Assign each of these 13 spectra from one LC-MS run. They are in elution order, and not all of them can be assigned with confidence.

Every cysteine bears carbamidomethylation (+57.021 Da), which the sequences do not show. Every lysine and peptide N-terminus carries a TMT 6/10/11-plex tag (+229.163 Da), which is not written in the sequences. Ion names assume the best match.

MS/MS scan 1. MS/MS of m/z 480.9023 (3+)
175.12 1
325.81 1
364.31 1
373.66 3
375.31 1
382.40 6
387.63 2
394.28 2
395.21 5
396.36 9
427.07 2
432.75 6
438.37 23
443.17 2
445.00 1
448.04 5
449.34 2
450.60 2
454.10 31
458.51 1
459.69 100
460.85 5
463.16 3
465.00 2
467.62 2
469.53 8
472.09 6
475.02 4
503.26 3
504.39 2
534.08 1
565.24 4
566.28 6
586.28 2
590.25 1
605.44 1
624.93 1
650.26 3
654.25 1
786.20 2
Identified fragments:
ion	m/z
y4	503.26
y5	650.26
y6^2	394.28
b4^2	396.36
p-H2O^3	475.02
Proposed sequence: YM[Oxidation]NHM[Oxidation]QSLR
How sure: 0.90
Bond coverage: 3 of 8
Stretches of unproven order: Y1-N3, Q6-R9

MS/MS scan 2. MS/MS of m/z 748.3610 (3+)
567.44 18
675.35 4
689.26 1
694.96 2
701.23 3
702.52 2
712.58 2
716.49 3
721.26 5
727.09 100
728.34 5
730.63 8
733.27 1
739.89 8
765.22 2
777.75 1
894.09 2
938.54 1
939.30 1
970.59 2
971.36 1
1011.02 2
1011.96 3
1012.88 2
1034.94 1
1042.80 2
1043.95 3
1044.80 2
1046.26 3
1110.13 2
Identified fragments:
ion	m/z
y8^2	567.44
y10^2	675.35
y11^2	739.89
b5	765.22
b8	1110.13
y11-H2O^2	730.63
Proposed sequence: SM[Oxidation]SVDETDKSPCEAGR
How sure: 0.90
Bond coverage: 3 of 15
Stretches of unproven order: S1-D5, T7-D8, K9-R16

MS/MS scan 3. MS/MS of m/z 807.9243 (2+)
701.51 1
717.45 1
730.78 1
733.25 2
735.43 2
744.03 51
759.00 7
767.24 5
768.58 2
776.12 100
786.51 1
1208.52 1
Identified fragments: no assignments
Proposed sequence: LCM[Oxidation]SLM[Oxidation]QNK
How sure: 0.60

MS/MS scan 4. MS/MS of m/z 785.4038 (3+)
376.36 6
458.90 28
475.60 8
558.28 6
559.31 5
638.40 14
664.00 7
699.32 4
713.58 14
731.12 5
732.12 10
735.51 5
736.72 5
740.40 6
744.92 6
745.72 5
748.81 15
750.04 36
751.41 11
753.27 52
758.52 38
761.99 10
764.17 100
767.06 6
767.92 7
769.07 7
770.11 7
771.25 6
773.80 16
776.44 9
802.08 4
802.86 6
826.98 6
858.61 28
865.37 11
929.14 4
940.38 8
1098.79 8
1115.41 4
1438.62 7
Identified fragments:
ion	m/z
y3	638.40
y4	751.41
y5	865.37
b13^2	858.61
b14^2	940.38
Proposed sequence: AGQM[Oxidation]ENTNNFHNLYVK
How sure: 0.90
Bond coverage: 4 of 15
Stretches of unproven order: A1-H11, V15-K16

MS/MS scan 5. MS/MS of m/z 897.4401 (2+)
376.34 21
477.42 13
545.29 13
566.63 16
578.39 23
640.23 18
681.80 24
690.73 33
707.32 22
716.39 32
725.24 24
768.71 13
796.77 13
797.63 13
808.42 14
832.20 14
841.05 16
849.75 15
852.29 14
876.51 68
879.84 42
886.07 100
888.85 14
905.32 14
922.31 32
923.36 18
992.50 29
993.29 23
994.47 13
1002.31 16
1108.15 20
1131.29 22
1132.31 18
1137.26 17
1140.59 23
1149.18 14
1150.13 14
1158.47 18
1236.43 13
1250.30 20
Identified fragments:
ion	m/z
y4	545.29
b6	832.20
y5-H2O	640.23
Proposed sequence: AEETTASCGLPCLR
How sure: 0.60
Not ruled out: EELIECMDRVDR (confidence 0.15)
The fragments do not clearly separate these candidates.

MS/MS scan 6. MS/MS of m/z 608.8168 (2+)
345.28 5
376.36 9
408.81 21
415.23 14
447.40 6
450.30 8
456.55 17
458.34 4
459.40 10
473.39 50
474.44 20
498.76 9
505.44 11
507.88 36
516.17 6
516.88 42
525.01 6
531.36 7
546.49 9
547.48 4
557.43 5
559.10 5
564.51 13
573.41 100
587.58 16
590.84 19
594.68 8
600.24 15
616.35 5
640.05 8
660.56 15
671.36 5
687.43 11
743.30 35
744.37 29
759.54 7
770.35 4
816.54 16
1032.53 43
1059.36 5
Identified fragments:
ion	m/z
y3	459.40
y5	687.43
b2	473.39
p-H2O^2	600.24
b2 iso1	474.44
Proposed sequence: NEGDLFHR
How sure: 0.85
Bond coverage: 3 of 7
Stretches of unproven order: N1-E2, D4-L5, F6-R8

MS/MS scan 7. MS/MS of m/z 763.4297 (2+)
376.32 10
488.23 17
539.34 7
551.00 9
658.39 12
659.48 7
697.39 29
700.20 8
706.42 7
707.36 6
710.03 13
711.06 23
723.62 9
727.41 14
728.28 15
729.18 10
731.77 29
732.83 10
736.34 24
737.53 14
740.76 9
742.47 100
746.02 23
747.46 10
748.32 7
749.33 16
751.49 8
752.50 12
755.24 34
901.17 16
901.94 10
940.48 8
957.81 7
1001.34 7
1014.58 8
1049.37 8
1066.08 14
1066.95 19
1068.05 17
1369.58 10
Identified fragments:
ion	m/z
y1	376.32
y2	539.34
y4	755.24
b2	488.23
b4	658.39
Proposed sequence: EEVALSEYK
How sure: 0.90
Bond coverage: 5 of 8
Stretches of unproven order: E1-E2, V3-A4, S6-E7

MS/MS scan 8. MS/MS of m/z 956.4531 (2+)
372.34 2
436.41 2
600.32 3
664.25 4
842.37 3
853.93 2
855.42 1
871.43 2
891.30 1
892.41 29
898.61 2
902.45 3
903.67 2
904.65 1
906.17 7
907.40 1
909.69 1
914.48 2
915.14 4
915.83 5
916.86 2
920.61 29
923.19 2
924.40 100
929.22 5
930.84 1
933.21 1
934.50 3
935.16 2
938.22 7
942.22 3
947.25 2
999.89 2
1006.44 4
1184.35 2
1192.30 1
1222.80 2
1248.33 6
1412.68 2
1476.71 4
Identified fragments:
ion	m/z
y5	664.25
y7	892.41
y8	1006.44
b11	1476.71
Proposed sequence: EM[Oxidation]LTADNLDIDNM[Oxidation]R
How sure: 0.90
Bond coverage: 4 of 13
Stretches of unproven order: E1-D6, L8-D9, I10-D11, N12-R14

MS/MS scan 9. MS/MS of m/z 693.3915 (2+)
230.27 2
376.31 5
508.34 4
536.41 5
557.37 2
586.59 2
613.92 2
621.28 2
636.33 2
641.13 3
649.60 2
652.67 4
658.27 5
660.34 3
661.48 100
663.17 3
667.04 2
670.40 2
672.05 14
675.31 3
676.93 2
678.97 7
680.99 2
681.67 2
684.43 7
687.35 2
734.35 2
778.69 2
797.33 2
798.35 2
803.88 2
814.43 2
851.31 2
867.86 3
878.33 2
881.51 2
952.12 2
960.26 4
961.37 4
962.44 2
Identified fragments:
ion	m/z
y1	376.31
b2	508.34
b3	621.28
b5	881.51
p-H2O^2	684.43
Proposed sequence: YDILM[Oxidation]EK
How sure: 0.90
Bond coverage: 4 of 6
Stretches of unproven order: Y1-D2, L4-M5

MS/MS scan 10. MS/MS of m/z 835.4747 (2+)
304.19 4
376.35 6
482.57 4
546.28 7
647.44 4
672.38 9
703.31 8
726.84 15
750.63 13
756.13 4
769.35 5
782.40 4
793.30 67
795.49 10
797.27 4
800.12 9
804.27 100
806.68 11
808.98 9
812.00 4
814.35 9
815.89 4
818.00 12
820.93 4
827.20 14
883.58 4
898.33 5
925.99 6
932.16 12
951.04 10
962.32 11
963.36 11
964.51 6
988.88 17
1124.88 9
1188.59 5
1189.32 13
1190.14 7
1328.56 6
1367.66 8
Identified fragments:
ion	m/z
y2	304.19
b5	769.35
y7-H2O	883.58
Proposed sequence: ILQNAIIQQDER
How sure: 0.60

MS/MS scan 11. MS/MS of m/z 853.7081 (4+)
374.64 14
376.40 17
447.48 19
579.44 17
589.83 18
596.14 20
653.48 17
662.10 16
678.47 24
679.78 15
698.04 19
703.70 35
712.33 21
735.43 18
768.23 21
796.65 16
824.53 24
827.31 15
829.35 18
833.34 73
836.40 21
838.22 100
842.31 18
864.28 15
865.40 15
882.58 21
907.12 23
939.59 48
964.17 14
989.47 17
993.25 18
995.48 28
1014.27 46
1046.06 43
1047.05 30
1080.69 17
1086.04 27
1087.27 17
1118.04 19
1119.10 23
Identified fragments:
ion	m/z
y1	376.40
y2	447.48
y7	1080.69
y10^2	824.53
y13^2	995.48
y14^2	1046.06
y14^3	698.04
b3	579.44
b4	678.47
b5	735.43
b16^2	1118.04
b22^3	989.47
Proposed sequence: SVYVGEETNITLNDLKPAM[Oxidation]DYHAK
How sure: 0.99
Bond coverage: 10 of 23
Stretches of unproven order: S1-Y3, E6-I10, L12-D14, L15-K16, A18-H22

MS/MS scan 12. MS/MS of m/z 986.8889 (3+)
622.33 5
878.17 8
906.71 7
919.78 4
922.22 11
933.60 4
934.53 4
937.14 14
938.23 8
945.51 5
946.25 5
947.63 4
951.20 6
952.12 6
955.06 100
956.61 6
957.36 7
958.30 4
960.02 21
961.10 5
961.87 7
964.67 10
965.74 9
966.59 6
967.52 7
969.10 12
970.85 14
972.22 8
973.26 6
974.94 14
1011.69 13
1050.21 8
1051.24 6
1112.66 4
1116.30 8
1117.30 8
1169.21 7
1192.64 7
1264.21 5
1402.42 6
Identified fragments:
ion	m/z
y8	1116.30
y12^2	878.17
y14^2	955.06
y15^2	1011.69
y17^2	1112.66
y18^2	1169.21
b6	937.14
b7	1050.21
b13^2	922.22
b14^2	970.85
b6 iso1	938.23
b7 iso1	1051.24
Proposed sequence: NYDLSDLPGPPSKPQVTDVTK
How sure: 0.90
Bond coverage: 7 of 20
Stretches of unproven order: N1-D3, S5-D6, P8-G9, P10-K13, Q15-K21

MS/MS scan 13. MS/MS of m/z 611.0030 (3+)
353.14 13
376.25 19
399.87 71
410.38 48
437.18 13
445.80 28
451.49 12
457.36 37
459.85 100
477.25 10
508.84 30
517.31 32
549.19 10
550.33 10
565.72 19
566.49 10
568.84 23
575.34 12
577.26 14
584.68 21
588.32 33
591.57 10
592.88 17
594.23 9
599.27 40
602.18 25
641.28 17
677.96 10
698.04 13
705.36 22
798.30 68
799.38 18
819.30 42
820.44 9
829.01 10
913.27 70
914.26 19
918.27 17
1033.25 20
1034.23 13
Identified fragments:
ion	m/z
y5	588.32
y7	798.30
y7^2	399.87
y8	913.27
y8^2	457.36
b3	577.26
b4	705.36
b5	819.30
b6	918.27
b6^2	459.85
b7	1033.25
b7^2	517.31
b8^2	565.72
b13^2	829.01
a3	549.19
y7 iso1	799.38
b5 iso1	820.44
y8 iso1	914.26
b7 iso1	1034.23
Proposed sequence: LSFQNVDPLGENIR
How sure: 0.90
Bond coverage: 8 of 13
Stretches of unproven order: L1-F3, G10-I13

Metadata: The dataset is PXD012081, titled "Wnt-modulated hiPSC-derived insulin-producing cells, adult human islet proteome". Biological source: Homo sapiens. Conditions of this sample: run type: fraction series; material: hiPSC-derived pancreatic endocrine cells and adult pancreatic islets (mixed in TMT pool); extract: basic pH reversed-phase peptide fraction. Enzymatic digestion was performed using trypsin. The mass spectrometer used was Orbitrap Fusion, with CID as the fragmentation method. Low-resolution MS/MS; allow 0.5 m/z on fragment masses.